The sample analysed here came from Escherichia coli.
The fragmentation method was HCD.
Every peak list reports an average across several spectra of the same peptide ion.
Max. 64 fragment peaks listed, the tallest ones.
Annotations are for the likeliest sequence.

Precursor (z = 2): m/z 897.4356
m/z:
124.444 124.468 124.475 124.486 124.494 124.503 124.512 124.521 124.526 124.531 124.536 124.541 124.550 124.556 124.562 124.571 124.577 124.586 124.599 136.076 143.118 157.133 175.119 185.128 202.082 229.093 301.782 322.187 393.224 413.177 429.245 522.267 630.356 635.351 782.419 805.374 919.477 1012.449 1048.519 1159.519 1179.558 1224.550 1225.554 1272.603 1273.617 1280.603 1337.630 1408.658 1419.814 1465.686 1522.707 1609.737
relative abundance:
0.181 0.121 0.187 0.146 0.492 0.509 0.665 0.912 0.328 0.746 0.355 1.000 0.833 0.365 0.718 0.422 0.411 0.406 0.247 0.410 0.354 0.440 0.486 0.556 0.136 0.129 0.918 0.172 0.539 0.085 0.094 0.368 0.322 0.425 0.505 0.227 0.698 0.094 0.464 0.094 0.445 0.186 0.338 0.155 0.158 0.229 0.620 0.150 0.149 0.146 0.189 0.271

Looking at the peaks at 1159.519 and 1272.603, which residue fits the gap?
Difference 113.084, in line with leucine or isoleucine (L/I) (residue mass 113.084).

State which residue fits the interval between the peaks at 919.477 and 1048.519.
The peaks are 129.042 apart, matching glutamate (E) with residue mass 129.043.

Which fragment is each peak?
175.119 y1 +R | 322.187 y2 +F | 393.224 y3 +A | 522.267 y4 +E | 635.351 y5 +L | 782.419 y6 +F | 919.477 y7 +H | 1048.519 y8 +E | 1179.558 y9 +M | 1280.603 y10 +T | 1337.630 y11 +G | 1408.658 y12 +A | 1465.686 y13 +G | 1522.707 y14 +G | 1609.737 y15 +S | 805.374 y15^2 | 185.128 b2 +IA | 1012.449 b11 | 1159.519 b12 +F | 1272.603 b13 +L | 157.133 a2 | 202.082 internal SGG | 1273.617 b13 M+1

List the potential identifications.
IASGGAGTMEHFLEAFR (99%)

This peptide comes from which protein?
Imidazole glycerol phosphate synthase subunit HisF (hisF, P60664), residues 205 to 221.

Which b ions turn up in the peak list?
b2, b11, b12 and b13.

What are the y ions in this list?
y1, y2, y3, y4, y5, y6, y7, y8, y9, y10, y11, y12, y13, y14 and y15.

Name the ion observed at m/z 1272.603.
The identity of the m/z 1272.603 peak is b13: the first 13 residues (IASGGAGTMEHFL), charge 1+.